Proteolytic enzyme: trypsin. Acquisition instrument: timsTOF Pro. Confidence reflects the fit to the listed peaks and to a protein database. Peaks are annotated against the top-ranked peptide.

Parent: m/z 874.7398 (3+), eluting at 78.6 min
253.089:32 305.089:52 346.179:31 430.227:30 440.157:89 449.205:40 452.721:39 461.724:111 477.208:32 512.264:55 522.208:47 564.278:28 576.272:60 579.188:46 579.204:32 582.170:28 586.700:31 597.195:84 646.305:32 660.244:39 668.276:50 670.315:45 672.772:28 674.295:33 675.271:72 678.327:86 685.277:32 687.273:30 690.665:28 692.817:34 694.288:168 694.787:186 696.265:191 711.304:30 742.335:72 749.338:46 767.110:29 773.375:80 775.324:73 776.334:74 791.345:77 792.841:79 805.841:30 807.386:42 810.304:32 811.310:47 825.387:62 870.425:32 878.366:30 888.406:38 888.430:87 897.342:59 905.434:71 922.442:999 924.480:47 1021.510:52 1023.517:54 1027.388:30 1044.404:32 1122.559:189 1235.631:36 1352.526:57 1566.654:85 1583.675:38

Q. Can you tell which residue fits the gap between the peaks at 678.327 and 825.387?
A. They sit 147.060 apart, and that matches phenylalanine (F) (residue mass 147.068).

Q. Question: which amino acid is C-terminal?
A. Lysine [K].

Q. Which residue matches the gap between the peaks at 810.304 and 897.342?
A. That is a gap of 87.038, so it matches serine (S) (residue mass 87.032).

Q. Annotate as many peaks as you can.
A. 305.089 = b3; 430.227 = NTLT internal; 452.721 = y8-H2O++; 461.724 = y8++; 477.208 = NSFQ internal; 579.188 = b5-H2O; 597.195 = b5; 678.327 = y6; 696.265 = b6; 773.375 = y20+++; 807.386 = y7-H2O; 810.304 = b7; 825.387 = y7; 897.342 = b8; 922.442 = y8; 1021.510 = y9; 1027.388 = b9-NH3; 1044.404 = b9; 1122.559 = y10; 1235.631 = y11; 1583.675 = b14-H2O

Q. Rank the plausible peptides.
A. {"SC[Carbamidomethyl]GYEVNSFQNTLTVPFTGC[Carbamidomethyl]NVK": "99%"}